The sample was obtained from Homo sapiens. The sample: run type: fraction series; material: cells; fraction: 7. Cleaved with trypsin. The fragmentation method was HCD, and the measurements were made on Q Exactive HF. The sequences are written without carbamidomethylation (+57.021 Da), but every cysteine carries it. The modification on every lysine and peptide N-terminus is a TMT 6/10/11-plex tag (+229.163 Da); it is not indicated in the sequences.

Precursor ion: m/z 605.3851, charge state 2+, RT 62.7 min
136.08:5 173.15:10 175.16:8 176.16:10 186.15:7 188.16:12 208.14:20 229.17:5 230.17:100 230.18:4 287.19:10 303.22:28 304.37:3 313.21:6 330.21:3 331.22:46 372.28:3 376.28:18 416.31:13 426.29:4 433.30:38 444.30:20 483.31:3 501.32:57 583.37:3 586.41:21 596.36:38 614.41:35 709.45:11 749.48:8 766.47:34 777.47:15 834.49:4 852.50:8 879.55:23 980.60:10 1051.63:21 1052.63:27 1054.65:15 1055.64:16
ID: TLGLYGK (confidence 0.85); alternatively TLGIYGK (confidence 0.10)
These differ only by I and L, which have the same mass.
Chemical formula: C51[13C]8H98N10[15N]2O14
Theoretical neutral mass: 1208.7535 Da
Matched intensity: 72%
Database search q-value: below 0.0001
Precursor neutral mass: 1208.756 Da
Residues whose order the peaks leave open: none
Interpreted peaks for the leading candidate:
m/z 136.08: Y immonium
m/z 230.17: intact tag
m/z 303.22: a1
m/z 331.22: b1
m/z 376.28: y1
m/z 416.31: a2
m/z 426.29: b2-18
m/z 433.30: y2
m/z 444.30: b2
m/z 483.31: b3-18
m/z 501.32: b3
m/z 586.41: a4
m/z 596.36: y3
m/z 614.41: b4
m/z 709.45: y4
m/z 749.48: a5
m/z 766.47: y5
m/z 777.47: b5
m/z 834.49: b6
m/z 879.55: y6